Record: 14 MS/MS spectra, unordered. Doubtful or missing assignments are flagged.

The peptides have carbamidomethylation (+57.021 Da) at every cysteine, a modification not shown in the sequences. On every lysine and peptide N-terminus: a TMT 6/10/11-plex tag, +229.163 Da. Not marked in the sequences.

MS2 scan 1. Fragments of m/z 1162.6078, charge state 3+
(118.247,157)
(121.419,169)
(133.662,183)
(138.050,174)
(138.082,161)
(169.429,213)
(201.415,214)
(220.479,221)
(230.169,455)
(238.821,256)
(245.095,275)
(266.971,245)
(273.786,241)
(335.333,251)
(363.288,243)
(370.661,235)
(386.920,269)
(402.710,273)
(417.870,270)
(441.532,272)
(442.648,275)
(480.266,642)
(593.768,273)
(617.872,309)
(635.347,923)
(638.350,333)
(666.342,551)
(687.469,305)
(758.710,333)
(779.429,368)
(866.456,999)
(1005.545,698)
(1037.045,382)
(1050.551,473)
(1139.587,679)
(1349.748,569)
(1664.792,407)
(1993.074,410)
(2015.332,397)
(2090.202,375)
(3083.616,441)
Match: SYWLSTTAPLPM[Oxidation]M[Oxidation]PVAEDEIKPYISR
Reliability: highly likely
PTMs: oxidation on M12 and oxidation on M13 | Calculated mass: 3484.8028 Da
Assigned peaks:
* 635.347 = y5
* 617.872 = y8++
* 480.266 = b2
* 666.342 = b3
* 779.429 = b4
* 866.456 = b5
* 1139.587 = b8
* 1349.748 = b10
* 1050.551 = b7-H2O
* 638.350 = a3
* 230.169 = intact tag

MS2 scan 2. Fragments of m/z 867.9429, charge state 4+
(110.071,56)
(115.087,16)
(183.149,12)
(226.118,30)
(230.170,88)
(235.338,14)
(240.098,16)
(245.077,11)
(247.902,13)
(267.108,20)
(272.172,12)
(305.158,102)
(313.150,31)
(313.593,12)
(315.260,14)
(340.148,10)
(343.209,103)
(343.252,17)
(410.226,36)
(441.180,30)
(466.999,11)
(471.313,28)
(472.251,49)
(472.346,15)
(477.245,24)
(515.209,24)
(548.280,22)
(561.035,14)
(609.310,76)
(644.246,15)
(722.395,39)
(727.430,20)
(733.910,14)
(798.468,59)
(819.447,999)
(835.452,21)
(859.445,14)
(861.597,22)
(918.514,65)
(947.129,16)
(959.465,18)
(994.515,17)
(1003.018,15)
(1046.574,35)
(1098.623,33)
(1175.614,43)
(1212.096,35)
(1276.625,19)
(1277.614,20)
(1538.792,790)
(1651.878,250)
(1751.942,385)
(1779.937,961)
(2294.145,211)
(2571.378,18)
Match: LQQQASGRPPMDLQPQSSDEQVPLHEAPR
Reliability: almost certain
PTMs: only the fixed ones | Calculated mass: 3467.7419 Da
Assigned peaks:
* 272.172 = y2
* 343.209 = y3
* 472.251 = y4
* 609.310 = y5
* 305.158 = y5++
* 722.395 = y6
* 819.447 = y7
* 410.226 = y7++
* 918.514 = y8
* 1046.574 = y9
* 1175.614 = y10
* 343.252 = b1
* 471.313 = b2
* 727.430 = b4
* 798.468 = b5
* 1098.623 = b8
* 1538.792 = b12
* 1651.878 = b13
* 1779.937 = b14
* 2294.145 = b19
* 1212.096 = b20++
* 994.515 = b16-NH3++
* 315.260 = a1
* 1751.942 = a14
* 226.118 = QP internal
* 245.077 = DE internal
* 267.108 = HE internal
* 313.150 = PQS internal
* 441.180 = PPMD internal
* 477.245 = PLHE internal
* 515.209 = PQSSD internal
* 548.280 = PLHEA internal
* 110.071 = imm H
* 230.170 = intact tag

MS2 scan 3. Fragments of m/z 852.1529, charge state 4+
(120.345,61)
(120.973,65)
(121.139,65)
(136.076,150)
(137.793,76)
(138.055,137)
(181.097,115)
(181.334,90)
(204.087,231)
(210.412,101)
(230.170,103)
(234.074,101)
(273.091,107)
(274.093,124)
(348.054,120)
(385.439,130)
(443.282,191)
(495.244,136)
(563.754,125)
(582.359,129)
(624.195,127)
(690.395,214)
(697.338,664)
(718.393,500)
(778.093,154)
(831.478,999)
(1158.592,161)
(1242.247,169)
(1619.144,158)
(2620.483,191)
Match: NSLSSLPTYSTGGAEPTTSS[Phospho]PGGHLPSHGSGR
Reliability: less likely
Not ruled out: NSLSSLPTY[Phospho]STGGAEPTTSSPGGHLPSHGSGR [less likely]; NSLSSLPTYSTGGAEPTTS[Phospho]SPGGHLPSHGSGR [less likely]; NSLSSLPTYS[Phospho]TGGAEPTTSSPGGHLPSHGSGR [less likely]
The site of the modification is ambiguous.
Assigned peaks under the best match:
* 697.338 = y7
* 1158.592 = y12
* 718.393 = b5
* 831.478 = b6
* 495.244 = y5-H2O
* 690.395 = a5
* 136.076 = imm Y
* 230.170 = intact tag

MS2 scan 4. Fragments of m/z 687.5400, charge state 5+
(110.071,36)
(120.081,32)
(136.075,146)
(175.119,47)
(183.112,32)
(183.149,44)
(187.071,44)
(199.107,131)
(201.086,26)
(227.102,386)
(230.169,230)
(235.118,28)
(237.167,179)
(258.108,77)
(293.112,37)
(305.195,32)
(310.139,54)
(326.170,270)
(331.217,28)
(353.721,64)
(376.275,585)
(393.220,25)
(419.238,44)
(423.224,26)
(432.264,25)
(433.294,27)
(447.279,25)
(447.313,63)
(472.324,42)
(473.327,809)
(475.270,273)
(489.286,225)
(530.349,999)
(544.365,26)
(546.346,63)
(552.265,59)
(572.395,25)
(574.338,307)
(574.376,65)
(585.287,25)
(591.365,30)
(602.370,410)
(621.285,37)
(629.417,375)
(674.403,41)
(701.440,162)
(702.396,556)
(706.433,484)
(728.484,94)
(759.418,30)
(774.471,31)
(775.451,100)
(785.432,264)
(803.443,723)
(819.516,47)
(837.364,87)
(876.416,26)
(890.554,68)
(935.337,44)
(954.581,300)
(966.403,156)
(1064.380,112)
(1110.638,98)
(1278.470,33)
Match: TGSVQTPPDLES[Phospho]SEEVDAAEGAPEVVGPK
Reliability: less likely
Not ruled out: TGSVQTPPDLESS[Phospho]EEVDAAEGAPEVVGPK [less likely]; TGSVQT[Phospho]PPDLESSEEVDAAEGAPEVVGPK [less likely]
The site of the modification is ambiguous.
Assigned peaks under the best match:
* 376.275 = y1
* 473.327 = y2
* 237.167 = y2++
* 530.349 = y3
* 629.417 = y4
* 728.484 = y5
* 954.581 = y7
* 331.217 = b1
* 475.270 = b3
* 574.338 = b4
* 702.396 = b5
* 803.443 = b6
* 785.432 = b6-H2O
* 447.279 = a3
* 546.346 = a4
* 674.403 = a5
* 775.451 = a6
* 187.071 = DA internal
* 199.107 = TP internal
* 201.086 = AE internal
* 227.102 = PE internal
* 258.108 = DAA internal
* 310.139 = PPD internal
* 326.170 = PDL internal
* 423.224 = PPDL internal
* 552.265 = PPDLE internal
* 230.169 = intact tag

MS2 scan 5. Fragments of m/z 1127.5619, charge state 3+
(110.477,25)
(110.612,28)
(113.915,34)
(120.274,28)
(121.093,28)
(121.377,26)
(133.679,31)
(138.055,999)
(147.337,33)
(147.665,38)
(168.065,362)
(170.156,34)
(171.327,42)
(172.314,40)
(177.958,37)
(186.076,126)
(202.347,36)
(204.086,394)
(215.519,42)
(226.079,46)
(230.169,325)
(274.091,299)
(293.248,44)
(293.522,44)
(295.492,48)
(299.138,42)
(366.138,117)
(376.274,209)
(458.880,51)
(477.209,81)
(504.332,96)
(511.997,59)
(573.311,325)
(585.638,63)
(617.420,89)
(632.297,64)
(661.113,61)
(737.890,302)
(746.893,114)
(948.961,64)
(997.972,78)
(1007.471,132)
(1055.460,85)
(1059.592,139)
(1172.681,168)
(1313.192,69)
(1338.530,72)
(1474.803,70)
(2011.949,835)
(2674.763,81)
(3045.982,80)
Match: S[Phospho]SKSAEDLTDGSYDDVLNAEQLQK
Reliability: less likely
Not ruled out: SSKS[Phospho]AEDLTDGSYDDVLNAEQLQK [less likely]; SS[Phospho]KSAEDLTDGSYDDVLNAEQLQK [less likely]
The site of the modification is ambiguous.
Assigned peaks under the best match:
* 376.274 = y1
* 504.332 = y2
* 617.420 = y3
* 1059.592 = y7
* 1172.681 = y8
* 1055.460 = b15++
* 573.311 = b7-H3PO4++
* 737.890 = b10-H3PO4++
* 948.961 = b14-H3PO4++
* 2011.949 = b15-H3PO4
* 230.169 = intact tag

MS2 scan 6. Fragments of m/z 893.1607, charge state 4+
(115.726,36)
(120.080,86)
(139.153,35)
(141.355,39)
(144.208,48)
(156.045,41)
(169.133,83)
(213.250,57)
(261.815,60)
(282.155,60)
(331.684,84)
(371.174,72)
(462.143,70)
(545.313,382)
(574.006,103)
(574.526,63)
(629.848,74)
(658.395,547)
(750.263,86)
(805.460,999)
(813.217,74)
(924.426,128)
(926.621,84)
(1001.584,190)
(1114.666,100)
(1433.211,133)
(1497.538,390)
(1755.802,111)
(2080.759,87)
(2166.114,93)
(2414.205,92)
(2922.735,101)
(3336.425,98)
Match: TVDLFPVLPICVCDLTPGACDINCCCDR
Reliability: about even
Assigned peaks:
* 1497.538 = y12
* 545.313 = b3
* 658.395 = b4
* 805.460 = b5
* 1001.584 = b7
* 1114.666 = b8
* 371.174 = PIC internal
* 120.080 = imm F

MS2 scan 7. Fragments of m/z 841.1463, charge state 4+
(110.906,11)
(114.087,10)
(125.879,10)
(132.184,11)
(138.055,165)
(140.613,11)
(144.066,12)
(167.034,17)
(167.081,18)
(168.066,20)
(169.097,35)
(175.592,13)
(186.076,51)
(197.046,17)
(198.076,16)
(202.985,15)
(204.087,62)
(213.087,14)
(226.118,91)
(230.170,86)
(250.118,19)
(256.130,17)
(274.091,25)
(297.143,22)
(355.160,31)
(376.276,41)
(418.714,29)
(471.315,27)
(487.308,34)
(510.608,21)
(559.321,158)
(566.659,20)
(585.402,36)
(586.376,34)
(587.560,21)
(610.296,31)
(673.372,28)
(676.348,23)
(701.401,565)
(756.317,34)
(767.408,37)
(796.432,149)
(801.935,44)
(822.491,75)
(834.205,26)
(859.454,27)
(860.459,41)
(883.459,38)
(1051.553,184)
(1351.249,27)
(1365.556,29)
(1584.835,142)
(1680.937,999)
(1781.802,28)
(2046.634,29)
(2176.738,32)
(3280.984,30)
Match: ASVVDPSTESSPAPQEGSEQPASPAS[Phospho]PLSSR
Reliability: about even
Assigned peaks:
* 559.321 = y5
* 487.308 = b3
* 586.376 = b4
* 701.401 = b5
* 796.432 = y8-H3PO4
* 883.459 = y9-H3PO4
* 1051.553 = y11-H3PO4
* 256.130 = SPA internal
* 355.160 = PQE internal
* 230.170 = intact tag

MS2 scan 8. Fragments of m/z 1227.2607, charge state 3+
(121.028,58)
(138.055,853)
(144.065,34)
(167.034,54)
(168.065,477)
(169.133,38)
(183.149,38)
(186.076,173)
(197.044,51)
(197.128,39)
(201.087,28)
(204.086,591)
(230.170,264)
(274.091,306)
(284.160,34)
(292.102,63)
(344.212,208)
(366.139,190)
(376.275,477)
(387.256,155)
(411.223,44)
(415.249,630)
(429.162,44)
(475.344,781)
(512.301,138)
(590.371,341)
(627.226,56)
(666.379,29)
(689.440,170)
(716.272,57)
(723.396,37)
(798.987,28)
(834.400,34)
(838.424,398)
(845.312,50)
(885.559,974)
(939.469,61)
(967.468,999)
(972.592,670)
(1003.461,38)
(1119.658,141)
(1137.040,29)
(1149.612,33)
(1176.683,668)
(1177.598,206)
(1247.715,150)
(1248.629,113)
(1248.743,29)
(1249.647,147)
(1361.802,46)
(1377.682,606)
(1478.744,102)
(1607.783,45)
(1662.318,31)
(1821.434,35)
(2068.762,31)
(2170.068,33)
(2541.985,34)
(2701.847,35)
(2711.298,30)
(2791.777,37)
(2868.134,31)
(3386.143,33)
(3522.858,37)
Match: NAPPGGDEPLAETESES[Phospho]EAELAGFSPVVDVK
Reliability: about even
Not ruled out: NAPPGGDEPLAETES[Phospho]ESEAELAGFSPVVDVK [about even]
The site of the modification is ambiguous.
Assigned peaks under the best match:
* 376.275 = y1
* 475.344 = y2
* 590.371 = y3
* 689.440 = y4
* 885.559 = y6
* 972.592 = y7
* 1119.658 = y8
* 1176.683 = y9
* 1247.715 = y10
* 344.212 = b1
* 415.249 = b2
* 512.301 = b3
* 666.379 = b5
* 723.396 = b6
* 838.424 = b7
* 967.468 = b8
* 1177.598 = b10
* 1248.629 = b11
* 1377.682 = b12
* 1607.783 = b14
* 387.256 = a2
* 939.469 = a8
* 1149.612 = a10
* 169.133 = PV-CO internal
* 197.128 = PV internal
* 201.087 = AE internal
* 284.160 = SPV internal
* 411.223 = EPLA internal
* 230.170 = intact tag

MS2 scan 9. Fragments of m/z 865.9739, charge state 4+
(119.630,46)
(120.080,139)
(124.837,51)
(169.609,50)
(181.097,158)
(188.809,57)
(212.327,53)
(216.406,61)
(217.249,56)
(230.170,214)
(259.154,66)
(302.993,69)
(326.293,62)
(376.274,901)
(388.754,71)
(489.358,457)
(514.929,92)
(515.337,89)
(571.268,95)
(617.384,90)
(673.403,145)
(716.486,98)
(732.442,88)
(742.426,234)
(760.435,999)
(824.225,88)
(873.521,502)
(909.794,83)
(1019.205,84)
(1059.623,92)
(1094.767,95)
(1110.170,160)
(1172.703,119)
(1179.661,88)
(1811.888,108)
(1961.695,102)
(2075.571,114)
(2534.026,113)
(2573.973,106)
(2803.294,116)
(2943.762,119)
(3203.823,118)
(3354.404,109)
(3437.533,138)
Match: ALTTGSLPTFIDAGSNFASHAIVEDNLIK
Reliability: highly likely
PTMs: only the fixed ones | Calculated mass: 3459.8655 Da
Assigned peaks:
* 376.274 = y1
* 489.358 = y2
* 716.486 = y4
* 1059.623 = y7
* 1172.703 = y8
* 515.337 = b3
* 673.403 = b5
* 760.435 = b6
* 873.521 = b7
* 742.426 = b6-H2O
* 732.442 = a6
* 120.080 = imm F
* 230.170 = intact tag

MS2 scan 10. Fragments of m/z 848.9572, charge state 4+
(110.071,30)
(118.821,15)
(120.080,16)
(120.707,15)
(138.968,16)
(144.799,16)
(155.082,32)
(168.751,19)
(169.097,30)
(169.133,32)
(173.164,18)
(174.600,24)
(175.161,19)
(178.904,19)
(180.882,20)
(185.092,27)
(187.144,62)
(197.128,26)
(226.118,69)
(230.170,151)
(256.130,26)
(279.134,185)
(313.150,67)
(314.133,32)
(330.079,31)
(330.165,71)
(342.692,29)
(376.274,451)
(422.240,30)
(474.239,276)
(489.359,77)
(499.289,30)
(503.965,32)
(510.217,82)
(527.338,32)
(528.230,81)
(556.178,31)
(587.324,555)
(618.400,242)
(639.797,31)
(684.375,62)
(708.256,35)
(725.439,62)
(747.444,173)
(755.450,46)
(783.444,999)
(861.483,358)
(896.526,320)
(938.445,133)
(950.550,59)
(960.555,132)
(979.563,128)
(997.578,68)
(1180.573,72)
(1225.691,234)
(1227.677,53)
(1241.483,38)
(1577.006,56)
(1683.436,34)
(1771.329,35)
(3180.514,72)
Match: EDLPVITIDPASPQSPESVDLVNEELK
Reliability: almost certain
PTMs: only the fixed ones | Calculated mass: 3391.8016 Da
Assigned peaks:
* 376.274 = y1
* 489.359 = y2
* 618.400 = y3
* 747.444 = y4
* 861.483 = y5
* 960.555 = y6
* 474.239 = b2
* 587.324 = b3
* 684.375 = b4
* 783.444 = b5
* 896.526 = b6
* 997.578 = b7
* 1225.691 = b9
* 422.240 = y5-H2O++
* 979.563 = b7-H2O
* 755.450 = a5
* 169.097 = PA internal
* 169.133 = PV-CO internal
* 185.092 = SP internal
* 197.128 = PV internal
* 226.118 = PQ internal
* 256.130 = PAS internal
* 313.150 = SPQ internal
* 314.133 = SPE internal
* 330.165 = TID internal
* 528.230 = PESVD internal
* 230.170 = intact tag

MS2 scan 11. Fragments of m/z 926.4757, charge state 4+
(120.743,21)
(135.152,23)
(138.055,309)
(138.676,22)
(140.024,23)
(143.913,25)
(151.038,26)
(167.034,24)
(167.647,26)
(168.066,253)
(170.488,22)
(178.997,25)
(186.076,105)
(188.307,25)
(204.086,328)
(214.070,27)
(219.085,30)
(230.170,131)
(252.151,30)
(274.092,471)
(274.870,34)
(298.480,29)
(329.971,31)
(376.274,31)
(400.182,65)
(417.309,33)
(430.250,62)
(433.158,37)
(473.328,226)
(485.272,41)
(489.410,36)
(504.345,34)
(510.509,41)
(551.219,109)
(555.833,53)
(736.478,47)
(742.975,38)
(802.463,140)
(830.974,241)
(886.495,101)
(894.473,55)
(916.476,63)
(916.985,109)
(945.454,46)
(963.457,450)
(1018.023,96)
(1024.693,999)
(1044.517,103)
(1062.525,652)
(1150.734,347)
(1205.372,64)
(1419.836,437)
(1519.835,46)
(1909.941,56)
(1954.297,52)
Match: AESSSGGGTVPSSAGILEQGPSPGDGS[Phospho]PPKPK
Reliability: highly likely
PTMs: phosphorylation on S27 | Calculated mass: 3701.8758 Da
Assigned peaks:
* 376.274 = y1
* 473.328 = y2
* 1024.693 = y5
* 430.250 = b2
* 963.457 = b9
* 1062.525 = b10
* 1150.734 = y7-H3PO4
* 1419.836 = y10-H3PO4
* 802.463 = y12-H3PO4++
* 830.974 = y13-H3PO4++
* 945.454 = b9-H2O
* 1044.517 = b10-H2O
* 400.182 = PSSAG internal
* 230.170 = intact tag

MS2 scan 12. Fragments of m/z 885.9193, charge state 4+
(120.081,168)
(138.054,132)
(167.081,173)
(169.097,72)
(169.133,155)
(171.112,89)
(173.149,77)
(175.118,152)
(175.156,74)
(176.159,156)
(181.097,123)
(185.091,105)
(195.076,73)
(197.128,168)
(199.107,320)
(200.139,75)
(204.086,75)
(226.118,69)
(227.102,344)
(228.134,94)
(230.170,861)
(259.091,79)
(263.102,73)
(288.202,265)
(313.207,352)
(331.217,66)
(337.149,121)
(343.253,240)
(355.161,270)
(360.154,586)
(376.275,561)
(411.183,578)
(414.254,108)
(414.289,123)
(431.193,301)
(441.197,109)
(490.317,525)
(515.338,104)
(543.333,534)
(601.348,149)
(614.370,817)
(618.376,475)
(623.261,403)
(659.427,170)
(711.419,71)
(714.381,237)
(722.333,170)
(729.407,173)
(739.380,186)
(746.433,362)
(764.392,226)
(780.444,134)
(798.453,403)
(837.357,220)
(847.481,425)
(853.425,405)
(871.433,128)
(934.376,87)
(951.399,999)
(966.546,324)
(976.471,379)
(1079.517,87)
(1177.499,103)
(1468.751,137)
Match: T[Phospho]PDVDNPEQPFDALNIEECSLTQQNK
Reliability: highly likely
PTMs: phosphorylation on T1 | Calculated mass: 3539.6533 Da
Assigned peaks:
* 376.275 = y1
* 490.317 = y2
* 618.376 = y3
* 746.433 = y4
* 847.481 = y5
* 411.183 = b1
* 623.261 = b3
* 722.333 = b4
* 837.357 = b5
* 951.399 = b6
* 1177.499 = b8
* 601.348 = y3-NH3
* 729.407 = y4-NH3
* 739.380 = b5-H3PO4
* 853.425 = b6-H3PO4
* 934.376 = b6-NH3
* 1079.517 = b8-H3PO4
* 337.149 = PEQ-H2O internal
* 355.161 = PEQ internal
* 360.154 = PFD internal
* 431.193 = PFDA internal
* 120.081 = imm F
* 230.170 = intact tag

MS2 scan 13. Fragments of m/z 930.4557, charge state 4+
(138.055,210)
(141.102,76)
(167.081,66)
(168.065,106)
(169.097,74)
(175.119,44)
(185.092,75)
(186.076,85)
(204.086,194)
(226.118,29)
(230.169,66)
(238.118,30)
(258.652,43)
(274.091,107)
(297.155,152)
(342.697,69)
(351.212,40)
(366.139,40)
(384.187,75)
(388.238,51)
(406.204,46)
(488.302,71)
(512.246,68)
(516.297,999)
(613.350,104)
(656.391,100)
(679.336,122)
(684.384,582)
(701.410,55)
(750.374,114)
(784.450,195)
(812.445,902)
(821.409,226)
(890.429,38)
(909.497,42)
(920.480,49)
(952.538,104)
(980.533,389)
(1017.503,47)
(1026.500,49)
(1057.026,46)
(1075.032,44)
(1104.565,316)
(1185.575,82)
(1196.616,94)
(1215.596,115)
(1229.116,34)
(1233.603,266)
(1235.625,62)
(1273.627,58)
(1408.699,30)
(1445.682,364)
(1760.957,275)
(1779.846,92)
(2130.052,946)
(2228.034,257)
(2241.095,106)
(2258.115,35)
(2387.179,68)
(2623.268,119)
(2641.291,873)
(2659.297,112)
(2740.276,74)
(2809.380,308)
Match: TGQPAQPAPSAQQPPRPPAS[Phospho]PDEPSVAASSVGSSR
Reliability: almost certain
PTMs: phosphorylation on S20 | Calculated mass: 3717.7951 Da
Assigned peaks:
* 175.119 = y1
* 406.204 = y4
* 679.336 = y7
* 750.374 = y8
* 821.409 = y9
* 920.480 = y10
* 1104.565 = y12
* 1233.603 = y13
* 1445.682 = y15
* 2228.034 = y22
* 388.238 = b2
* 516.297 = b3
* 613.350 = b4
* 684.384 = b5
* 812.445 = b6
* 909.497 = b7
* 980.533 = b8
* 1215.596 = y13-H2O
* 1779.846 = y19-H3PO4
* 890.429 = y19-H3PO4++
* 2130.052 = y22-H3PO4
* 2258.115 = y23-H3PO4
* 1229.116 = y25-H3PO4++
* 2641.291 = y27-H3PO4
* 2809.380 = y29-H3PO4
* 488.302 = a3
* 656.391 = a5
* 784.450 = a6
* 952.538 = a8
* 141.102 = PA-CO internal
* 167.081 = PS-H2O internal
* 169.097 = PA internal
* 185.092 = PS internal
* 226.118 = QP internal
* 297.155 = QPA internal
* 351.212 = PPR internal
* 384.187 = PSAQ internal
* 512.246 = PSAQQ internal
* 230.169 = intact tag

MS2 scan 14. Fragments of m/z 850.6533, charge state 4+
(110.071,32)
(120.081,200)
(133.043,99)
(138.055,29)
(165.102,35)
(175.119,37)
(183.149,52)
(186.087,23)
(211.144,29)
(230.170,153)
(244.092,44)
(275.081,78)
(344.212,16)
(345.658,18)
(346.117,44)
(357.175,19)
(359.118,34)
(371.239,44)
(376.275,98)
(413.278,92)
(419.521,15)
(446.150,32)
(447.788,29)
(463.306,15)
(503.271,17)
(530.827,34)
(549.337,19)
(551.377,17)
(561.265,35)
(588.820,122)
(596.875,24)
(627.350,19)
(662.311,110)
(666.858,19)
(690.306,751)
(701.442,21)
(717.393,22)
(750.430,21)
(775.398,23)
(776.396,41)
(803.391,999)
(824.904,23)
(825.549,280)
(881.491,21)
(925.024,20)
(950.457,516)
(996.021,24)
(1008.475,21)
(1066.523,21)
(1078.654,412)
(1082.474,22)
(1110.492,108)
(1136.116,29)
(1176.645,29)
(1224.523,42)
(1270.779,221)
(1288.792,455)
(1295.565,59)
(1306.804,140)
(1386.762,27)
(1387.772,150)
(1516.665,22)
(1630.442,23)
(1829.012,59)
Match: NCGEIFCNACSDNELPLPSS[Phospho]PKPVR
Reliability: almost certain
PTMs: phosphorylation on S20 | Calculated mass: 3398.5864 Da
Assigned peaks:
* 175.119 = y1
* 371.239 = y3
* 825.549 = y5
* 413.278 = y5++
* 588.820 = y8++
* 1386.762 = y10
* 750.430 = y11++
* 344.212 = b1
* 561.265 = b3
* 690.306 = b4
* 803.391 = b5
* 950.457 = b6
* 1110.492 = b7
* 1224.523 = b8
* 1295.565 = b9
* 447.788 = y6-H3PO4++
* 1078.654 = y8-H3PO4
* 1288.792 = y10-H3PO4
* 701.442 = y11-H3PO4++
* 662.311 = a4
* 775.398 = a5
* 183.149 = LP-CO internal
* 186.087 = NA internal
* 211.144 = LP internal
* 244.092 = NE internal
* 275.081 = CN internal
* 346.117 = CNA internal
* 357.175 = NEL internal
* 359.118 = DNE internal
* 446.150 = SDNE internal
* 120.081 = imm F
* 133.043 = imm C(cam)
* 230.170 = intact tag

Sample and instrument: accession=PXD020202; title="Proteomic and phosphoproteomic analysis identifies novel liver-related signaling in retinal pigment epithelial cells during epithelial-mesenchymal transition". This one is from Homo sapiens. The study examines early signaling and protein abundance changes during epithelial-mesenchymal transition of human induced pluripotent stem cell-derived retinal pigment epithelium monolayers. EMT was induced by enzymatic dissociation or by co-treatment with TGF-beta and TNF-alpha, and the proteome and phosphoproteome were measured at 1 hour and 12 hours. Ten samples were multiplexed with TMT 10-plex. Digest: trypsin. Tandem mass spectra were obtained on Q Exactive. Note that fragments of known charge are reported as if singly charged.